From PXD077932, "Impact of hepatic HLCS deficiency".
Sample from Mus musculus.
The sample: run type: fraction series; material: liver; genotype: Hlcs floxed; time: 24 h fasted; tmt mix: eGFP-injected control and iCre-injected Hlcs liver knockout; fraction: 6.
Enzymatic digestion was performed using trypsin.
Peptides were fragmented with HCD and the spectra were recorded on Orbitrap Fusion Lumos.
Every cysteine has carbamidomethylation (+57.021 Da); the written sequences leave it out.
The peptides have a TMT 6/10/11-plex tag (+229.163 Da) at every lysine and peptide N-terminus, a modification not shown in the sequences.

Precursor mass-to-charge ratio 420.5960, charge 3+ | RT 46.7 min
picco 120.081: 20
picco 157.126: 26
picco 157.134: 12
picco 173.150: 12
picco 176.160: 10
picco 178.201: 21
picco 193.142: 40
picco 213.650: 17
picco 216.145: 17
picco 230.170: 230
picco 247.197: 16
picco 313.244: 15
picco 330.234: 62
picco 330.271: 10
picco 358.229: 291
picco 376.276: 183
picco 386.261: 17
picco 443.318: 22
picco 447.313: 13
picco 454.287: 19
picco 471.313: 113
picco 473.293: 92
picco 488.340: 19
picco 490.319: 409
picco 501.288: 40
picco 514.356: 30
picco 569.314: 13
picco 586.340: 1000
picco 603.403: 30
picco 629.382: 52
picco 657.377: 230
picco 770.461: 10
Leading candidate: QLDALNK (0.98)
Modifications: only the fixed ones; Formula: C50[13C]8H100N12[15N]2O16; Cleavages seen: 6 of 6; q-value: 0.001; Order not fixed by the main ion series: none
Explained peaks: 376.276 y1; 490.319 y2; 603.403 y3; 358.229 b1; 471.313 b2; 586.340 b3; 657.377 b4; 770.461 b5; 473.293 y2-NH3; 454.287 b2-NH3; 569.314 b3-NH3; 330.234 a1; 443.318 a2; 629.382 a4; 230.170 tag ion